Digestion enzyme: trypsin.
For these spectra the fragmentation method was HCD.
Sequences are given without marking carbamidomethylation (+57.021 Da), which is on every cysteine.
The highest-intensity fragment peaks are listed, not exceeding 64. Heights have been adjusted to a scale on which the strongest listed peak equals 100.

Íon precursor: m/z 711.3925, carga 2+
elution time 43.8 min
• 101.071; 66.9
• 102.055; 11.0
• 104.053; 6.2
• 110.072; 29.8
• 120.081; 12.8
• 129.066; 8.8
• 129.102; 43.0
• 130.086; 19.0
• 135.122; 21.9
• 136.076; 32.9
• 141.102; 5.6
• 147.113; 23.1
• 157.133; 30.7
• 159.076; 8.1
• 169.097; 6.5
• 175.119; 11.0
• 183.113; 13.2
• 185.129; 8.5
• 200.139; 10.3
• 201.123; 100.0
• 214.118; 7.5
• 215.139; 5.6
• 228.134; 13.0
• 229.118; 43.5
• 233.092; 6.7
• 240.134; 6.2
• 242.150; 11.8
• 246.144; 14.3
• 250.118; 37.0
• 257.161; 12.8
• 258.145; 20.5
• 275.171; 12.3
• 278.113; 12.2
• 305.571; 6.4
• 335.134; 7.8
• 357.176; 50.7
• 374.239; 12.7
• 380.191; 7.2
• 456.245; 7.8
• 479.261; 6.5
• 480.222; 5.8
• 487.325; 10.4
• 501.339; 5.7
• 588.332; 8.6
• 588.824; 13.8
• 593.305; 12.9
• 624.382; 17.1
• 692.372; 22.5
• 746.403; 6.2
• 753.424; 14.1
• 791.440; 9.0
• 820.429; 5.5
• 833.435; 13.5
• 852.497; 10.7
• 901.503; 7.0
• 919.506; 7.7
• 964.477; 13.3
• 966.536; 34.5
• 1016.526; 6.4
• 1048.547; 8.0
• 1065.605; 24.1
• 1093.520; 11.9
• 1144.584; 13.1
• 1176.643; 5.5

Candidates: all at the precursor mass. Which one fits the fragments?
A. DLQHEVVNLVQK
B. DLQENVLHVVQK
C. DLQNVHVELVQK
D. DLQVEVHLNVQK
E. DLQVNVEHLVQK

It is E, DLQVNVEHLVQK. Matched fragment ions of the b and y series: 8 for A, 7 for B, 9 for C, 9 for D and 13 for E.

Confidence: confident
Assigned peaks: y1 (147.113) | y2 (275.171) | y3 (374.239) | y4 (487.325) | y5 (624.382) | y6 (753.424) | y7 (852.497) | y8 (966.536) | y9 (1065.605) | b2 (229.118) | b3 (357.176) | b4 (456.245) | b9 (1048.547) | y1-H2O (129.102) | y1-NH3 (130.086) | y2-H2O (257.161) | y2-NH3 (258.145) | y10-NH3 (1176.643) | y10-H2O++ (588.332) | y10-NH3++ (588.824) | a2 (201.123) | internal QV-CO (200.139) | internal VN (214.118) | internal QV (228.134) | internal LQ (242.150) | internal EHL (380.191) | internal VEHL (479.261) | internal NVEH (480.222) | immonium Q (101.071) | immonium E (102.055) | immonium H (110.072)
Apparently also in the isolation window: TGTAEMSSILEER, 2+, precursor 712.34. Ions: b2 (159.076) | y1 (175.119) | y6 (746.403) | y7 (833.435) | y8 (964.477) | y9 (1093.520)